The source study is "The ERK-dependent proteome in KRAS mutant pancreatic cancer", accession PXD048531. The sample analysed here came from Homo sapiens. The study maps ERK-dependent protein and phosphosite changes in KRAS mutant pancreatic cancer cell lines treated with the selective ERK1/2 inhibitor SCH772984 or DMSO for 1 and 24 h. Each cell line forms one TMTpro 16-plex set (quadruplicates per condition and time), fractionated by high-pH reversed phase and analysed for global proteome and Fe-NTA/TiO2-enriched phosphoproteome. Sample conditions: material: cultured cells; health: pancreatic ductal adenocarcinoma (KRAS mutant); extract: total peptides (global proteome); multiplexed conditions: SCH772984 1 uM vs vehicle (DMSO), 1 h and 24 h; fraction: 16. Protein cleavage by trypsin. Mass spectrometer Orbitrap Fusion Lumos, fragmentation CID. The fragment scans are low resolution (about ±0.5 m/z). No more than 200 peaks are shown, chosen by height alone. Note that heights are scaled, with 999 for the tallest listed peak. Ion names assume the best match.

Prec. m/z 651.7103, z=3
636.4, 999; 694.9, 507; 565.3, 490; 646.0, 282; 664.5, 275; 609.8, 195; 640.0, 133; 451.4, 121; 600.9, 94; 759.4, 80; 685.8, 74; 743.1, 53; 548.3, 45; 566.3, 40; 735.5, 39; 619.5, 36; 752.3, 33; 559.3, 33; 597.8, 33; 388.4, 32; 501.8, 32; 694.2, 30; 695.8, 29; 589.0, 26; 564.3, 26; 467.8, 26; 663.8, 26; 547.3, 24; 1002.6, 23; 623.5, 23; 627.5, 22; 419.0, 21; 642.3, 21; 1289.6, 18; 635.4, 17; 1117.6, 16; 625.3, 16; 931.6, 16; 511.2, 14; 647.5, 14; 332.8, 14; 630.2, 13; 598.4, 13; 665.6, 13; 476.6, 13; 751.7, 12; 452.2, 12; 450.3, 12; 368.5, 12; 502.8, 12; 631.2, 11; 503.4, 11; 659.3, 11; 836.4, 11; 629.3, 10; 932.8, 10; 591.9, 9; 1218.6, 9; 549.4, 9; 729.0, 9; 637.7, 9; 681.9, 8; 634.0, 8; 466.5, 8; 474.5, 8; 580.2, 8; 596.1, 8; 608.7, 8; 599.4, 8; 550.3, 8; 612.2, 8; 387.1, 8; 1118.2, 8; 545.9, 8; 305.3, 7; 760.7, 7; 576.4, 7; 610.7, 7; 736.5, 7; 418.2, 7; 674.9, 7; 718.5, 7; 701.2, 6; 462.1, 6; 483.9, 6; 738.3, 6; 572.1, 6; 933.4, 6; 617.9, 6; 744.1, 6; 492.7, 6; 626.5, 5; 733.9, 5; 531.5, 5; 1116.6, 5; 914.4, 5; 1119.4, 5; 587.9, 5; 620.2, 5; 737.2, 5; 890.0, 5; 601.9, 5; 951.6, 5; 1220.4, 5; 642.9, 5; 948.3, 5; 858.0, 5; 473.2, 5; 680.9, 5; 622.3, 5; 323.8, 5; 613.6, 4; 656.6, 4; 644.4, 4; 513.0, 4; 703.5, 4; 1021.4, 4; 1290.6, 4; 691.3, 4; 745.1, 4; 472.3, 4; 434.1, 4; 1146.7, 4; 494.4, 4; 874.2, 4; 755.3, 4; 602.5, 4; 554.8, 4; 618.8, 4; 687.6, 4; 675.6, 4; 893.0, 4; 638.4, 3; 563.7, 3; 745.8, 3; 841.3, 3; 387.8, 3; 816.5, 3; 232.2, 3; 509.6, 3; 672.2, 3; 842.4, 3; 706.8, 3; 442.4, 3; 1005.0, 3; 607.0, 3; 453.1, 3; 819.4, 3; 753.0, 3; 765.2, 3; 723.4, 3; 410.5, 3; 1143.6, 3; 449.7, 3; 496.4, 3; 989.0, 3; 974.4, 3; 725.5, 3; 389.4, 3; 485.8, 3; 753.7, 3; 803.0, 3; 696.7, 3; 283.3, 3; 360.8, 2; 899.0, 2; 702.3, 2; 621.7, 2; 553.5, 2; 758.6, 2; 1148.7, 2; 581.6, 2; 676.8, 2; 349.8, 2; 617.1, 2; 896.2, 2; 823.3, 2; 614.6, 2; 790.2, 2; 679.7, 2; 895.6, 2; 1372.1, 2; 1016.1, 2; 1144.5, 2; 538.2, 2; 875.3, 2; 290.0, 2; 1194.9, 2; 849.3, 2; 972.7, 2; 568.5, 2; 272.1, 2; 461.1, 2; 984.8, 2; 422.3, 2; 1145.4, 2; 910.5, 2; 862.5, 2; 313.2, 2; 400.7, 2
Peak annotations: 419.0 -> y5(2+) | 451.4 -> y1 | 501.8 -> b7(2+) | 548.3 -> y2-NH3 | 549.4 -> y2-NH3 isotope | 559.3 -> b8(2+) | 565.3 -> y2 | 566.3 -> y2 isotope | 589.0 -> y9-H2O(2+) | 597.8 -> y9(2+) | 600.9 -> b9-H2O(2+) | 609.8 -> b9(2+) | 636.4 -> b10-H2O(2+) | 664.5 -> y3 | 665.6 -> y3 isotope | 694.9 -> b11(2+) | 735.5 -> y4 | 736.5 -> y4 isotope | 743.1 -> b12-H2O(2+) | 759.4 -> b4 | 1002.6 -> b7
Top hit: (+304.21)-ELVLN(+0.98)GADTAVNK(+304.21)
Probability correct: 95%
Monoisotopic mass: 1952.1076 Da | Bonds covered: 7 of 12 | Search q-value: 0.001 | Protein: Probable E3 ubiquitin-protein ligase HERC4 (HERC4, Q5GLZ8) | Position in protein: 878-890 | Residues whose order the peaks leave open: E1-L4, N5-A7